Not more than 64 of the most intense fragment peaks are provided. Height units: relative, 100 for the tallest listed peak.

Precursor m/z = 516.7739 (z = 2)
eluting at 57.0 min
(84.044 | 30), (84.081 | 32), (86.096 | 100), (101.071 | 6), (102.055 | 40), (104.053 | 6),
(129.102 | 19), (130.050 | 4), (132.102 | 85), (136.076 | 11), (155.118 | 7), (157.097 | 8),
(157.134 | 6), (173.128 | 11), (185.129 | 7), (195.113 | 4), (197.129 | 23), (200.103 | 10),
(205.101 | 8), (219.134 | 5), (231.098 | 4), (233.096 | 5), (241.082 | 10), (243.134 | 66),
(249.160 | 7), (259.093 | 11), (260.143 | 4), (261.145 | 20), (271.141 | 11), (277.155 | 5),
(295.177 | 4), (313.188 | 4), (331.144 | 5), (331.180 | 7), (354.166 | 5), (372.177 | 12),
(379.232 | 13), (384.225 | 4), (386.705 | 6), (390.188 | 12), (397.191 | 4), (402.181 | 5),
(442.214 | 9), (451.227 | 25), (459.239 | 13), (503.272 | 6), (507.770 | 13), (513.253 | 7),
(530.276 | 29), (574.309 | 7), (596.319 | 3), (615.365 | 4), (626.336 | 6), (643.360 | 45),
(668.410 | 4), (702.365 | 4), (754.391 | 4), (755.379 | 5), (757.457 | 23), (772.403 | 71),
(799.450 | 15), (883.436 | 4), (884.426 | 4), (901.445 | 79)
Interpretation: KMAQALEEL
Match probability: 99%
PTMs: none | Formula: C44H77N11O15S | Calculated mass: 1031.5321 Da | Precursor error: +1.1 ppm | Cleavages seen: 7 of 8 | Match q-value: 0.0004
Peak annotations: 86.10 is L/I immonium, 132.10 is y1, 901.45 is b8, 772.40 is b7, 243.13 is y2-H2O, 643.36 is b6, 102.06 is E immonium, 84.08 is K-NH3 immonium, 84.04 is E-H2O immonium, 530.28 is b5, 451.23 is b8++, 261.15 is y2, 459.24 is b4, 507.77 is prec-H2O++, 372.18 is y3-H2O, 390.19 is y3, 271.14 is internal AQA, 259.09 is internal EE, 200.10 is internal AQ, 241.08 is internal EE-H2O, 442.21 is b4-NH3, 331.18 is b3, 185.13 is internal AL, 513.25 is b5-NH3, 574.31 is y5, 101.07 is Q immonium, 626.34 is b6-NH3, 503.27 is y4, 157.13 is internal AL-CO, 386.71 is b7++, 104.05 is M immonium, 331.14 is internal MAQ, 755.38 is b7-NH3, 402.18 is internal MAQA, 754.39 is b7-H2O, 615.37 is a6, 884.43 is b8-NH3, 260.14 is b2, 702.37 is y6, 883.44 is b8-H2O, 384.23 is internal AQAL, 313.19 is internal QAL, 231.10 is internal EE-CO

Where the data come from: The sample comes from Homo sapiens. The sample: run type: fraction series; strain: SK-N-MC expressing HLA-A*02:01; material: cells; health: Ewing sarcoma; treatment: interferon gamma; dose: 100 IU/mL; time: 24 h; extract: HLA class I peptides (bb7.2 immunoprecipitation); fraction: 10. Proteolytic digestion was not part of the sample preparation. Peptides were fragmented with HCD and the spectra were recorded on Orbitrap Fusion.